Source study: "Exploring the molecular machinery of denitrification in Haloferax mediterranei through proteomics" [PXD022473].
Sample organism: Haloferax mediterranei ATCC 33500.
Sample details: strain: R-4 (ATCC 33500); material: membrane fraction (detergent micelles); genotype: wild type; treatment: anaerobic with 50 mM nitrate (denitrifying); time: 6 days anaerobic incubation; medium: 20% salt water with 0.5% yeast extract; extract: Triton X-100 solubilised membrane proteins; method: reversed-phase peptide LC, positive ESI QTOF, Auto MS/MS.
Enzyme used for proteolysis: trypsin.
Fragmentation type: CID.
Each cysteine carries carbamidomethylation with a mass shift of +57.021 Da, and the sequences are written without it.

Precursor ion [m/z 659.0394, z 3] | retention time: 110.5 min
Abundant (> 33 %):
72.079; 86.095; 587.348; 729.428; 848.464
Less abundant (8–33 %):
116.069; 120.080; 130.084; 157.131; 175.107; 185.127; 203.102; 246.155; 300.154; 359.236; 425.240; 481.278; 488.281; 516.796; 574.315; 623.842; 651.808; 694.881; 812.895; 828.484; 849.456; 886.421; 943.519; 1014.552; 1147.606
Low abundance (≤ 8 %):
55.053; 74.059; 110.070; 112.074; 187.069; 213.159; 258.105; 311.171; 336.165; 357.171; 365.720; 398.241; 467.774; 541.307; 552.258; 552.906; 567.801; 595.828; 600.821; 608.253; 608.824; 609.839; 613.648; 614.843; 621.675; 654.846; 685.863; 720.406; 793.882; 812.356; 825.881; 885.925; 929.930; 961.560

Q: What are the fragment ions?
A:
y2 246.155
y3 359.236
y4 488.281
y5 587.348
y7 729.428
y8 828.484
y9 943.519
y10 1014.552
b3 336.165
b7 720.406
b9 848.464
b10 961.560
b10++ 481.278
b11++ 516.796
b12 1147.606
b12++ 574.315
b13++ 623.842
b15++ 694.881
b13-H2O++ 614.843
b15-H2O++ 685.863
a1 74.059
int(AL) 185.127
int(AD) 187.069
int(LAD) 300.154
immonium V 72.079
immonium L/I 86.095
immonium H 110.070

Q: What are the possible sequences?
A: {"TPHGTLLGALADVAAVELAR": "near certain"}

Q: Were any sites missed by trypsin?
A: None present.